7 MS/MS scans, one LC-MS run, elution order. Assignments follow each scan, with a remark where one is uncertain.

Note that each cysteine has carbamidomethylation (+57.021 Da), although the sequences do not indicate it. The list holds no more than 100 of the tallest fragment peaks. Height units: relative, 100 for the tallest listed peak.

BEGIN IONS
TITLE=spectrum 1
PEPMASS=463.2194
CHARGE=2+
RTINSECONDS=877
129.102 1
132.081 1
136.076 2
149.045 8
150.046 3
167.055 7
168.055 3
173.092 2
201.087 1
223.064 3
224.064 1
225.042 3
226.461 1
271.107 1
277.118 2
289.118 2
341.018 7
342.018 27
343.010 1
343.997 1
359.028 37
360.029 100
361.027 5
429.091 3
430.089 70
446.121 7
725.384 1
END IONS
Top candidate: none found
Measured neutral mass: 924.424 Da

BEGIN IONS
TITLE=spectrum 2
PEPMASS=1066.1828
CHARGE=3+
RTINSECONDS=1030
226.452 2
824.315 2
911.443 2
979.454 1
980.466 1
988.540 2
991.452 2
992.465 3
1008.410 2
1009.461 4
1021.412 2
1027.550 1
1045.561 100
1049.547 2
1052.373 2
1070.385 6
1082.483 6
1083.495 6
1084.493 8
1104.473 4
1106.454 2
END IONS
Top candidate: no reliable match
Measured neutral mass: 3195.527 Da

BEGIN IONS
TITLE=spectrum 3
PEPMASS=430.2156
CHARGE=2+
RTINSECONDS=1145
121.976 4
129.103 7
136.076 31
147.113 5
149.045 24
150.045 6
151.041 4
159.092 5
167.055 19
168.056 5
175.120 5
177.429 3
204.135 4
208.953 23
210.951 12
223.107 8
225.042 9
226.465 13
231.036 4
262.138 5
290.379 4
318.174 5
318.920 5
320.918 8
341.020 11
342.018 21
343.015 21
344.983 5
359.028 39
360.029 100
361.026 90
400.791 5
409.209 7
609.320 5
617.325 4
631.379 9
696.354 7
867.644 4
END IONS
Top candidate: unassigned
Measured neutral mass: 858.417 Da

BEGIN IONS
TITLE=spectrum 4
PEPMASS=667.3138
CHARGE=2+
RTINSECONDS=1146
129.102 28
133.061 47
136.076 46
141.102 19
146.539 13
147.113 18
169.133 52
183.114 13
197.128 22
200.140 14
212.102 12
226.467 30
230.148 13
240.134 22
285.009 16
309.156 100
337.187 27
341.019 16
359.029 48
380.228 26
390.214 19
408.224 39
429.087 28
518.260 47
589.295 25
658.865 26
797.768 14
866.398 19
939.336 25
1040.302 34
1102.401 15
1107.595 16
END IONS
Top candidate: unidentified
Measured neutral mass: 1332.613 Da

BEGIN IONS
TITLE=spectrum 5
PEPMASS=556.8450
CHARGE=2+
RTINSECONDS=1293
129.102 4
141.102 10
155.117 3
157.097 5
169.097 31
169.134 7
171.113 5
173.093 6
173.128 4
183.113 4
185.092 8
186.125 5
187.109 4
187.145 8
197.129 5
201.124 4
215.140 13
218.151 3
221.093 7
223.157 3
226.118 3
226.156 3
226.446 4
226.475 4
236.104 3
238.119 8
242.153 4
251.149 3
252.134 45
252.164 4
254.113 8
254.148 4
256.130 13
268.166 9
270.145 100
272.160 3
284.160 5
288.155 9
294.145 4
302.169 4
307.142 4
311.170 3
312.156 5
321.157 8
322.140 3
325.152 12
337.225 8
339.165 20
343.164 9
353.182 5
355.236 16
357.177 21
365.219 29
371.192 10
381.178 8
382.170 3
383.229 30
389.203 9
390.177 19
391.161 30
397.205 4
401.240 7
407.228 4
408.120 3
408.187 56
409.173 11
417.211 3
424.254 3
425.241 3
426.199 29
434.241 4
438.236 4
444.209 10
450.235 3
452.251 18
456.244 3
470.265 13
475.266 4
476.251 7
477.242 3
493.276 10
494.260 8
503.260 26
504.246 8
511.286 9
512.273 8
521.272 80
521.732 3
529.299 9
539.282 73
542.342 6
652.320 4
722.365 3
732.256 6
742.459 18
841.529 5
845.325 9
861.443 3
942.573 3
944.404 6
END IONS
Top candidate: not identified
Measured neutral mass: 1111.675 Da

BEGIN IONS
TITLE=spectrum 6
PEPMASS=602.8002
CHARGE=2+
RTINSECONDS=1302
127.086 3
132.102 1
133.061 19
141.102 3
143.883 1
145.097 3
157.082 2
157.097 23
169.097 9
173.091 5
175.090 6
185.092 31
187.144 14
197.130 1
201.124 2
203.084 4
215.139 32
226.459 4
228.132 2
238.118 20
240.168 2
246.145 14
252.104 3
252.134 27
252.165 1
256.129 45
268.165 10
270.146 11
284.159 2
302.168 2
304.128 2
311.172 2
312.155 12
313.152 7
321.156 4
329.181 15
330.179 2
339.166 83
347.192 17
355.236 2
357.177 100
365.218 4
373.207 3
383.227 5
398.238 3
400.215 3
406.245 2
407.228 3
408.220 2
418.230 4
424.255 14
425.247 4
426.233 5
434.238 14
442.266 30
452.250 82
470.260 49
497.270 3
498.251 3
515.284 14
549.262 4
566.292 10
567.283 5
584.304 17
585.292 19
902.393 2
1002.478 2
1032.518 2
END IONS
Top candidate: SPAGFSTSSPIPG (0.50)
Measured neutral mass: 1203.586 Da
Labelled peaks: 157.097 a2, 173.091 y2, 185.092 b2, 228.132 a3, 238.118 b3-H2O, 256.129 b3, 268.165 y3-H2O, 313.152 b4, 365.218 y4-H2O, 383.227 y4, 452.250 y5-H2O, 470.260 y5, 1002.478 y11-H2O, 1032.518 b11

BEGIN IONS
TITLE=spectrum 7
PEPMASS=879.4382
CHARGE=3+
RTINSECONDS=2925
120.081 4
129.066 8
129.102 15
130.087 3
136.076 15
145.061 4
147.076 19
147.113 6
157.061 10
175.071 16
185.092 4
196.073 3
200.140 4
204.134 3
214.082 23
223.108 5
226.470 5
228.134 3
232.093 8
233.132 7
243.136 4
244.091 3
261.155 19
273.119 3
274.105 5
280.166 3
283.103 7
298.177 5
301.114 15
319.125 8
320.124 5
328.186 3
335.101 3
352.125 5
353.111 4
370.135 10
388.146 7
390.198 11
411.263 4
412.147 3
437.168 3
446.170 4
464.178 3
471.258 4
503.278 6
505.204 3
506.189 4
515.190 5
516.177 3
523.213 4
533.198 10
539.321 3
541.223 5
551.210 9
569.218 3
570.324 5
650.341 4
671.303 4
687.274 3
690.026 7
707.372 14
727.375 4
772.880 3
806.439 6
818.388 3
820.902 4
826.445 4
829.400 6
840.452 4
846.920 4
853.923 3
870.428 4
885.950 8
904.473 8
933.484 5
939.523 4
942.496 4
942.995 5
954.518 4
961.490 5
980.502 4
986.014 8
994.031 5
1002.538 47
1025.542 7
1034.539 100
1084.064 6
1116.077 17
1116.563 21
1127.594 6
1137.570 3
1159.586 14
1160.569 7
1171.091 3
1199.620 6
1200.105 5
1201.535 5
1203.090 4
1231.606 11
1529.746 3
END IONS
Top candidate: none found
Measured neutral mass: 2635.293 Da

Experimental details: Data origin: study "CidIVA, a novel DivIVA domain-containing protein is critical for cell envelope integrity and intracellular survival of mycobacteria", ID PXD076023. Conditions of this sample: organism: Mycobacterium smegmatis; material: cell lysate immunoprecipitate; treatment: anti-FLAG pull-down; time: 12 h growth. The peptides result from digestion with trypsin. Measured on orbitrap (HCD).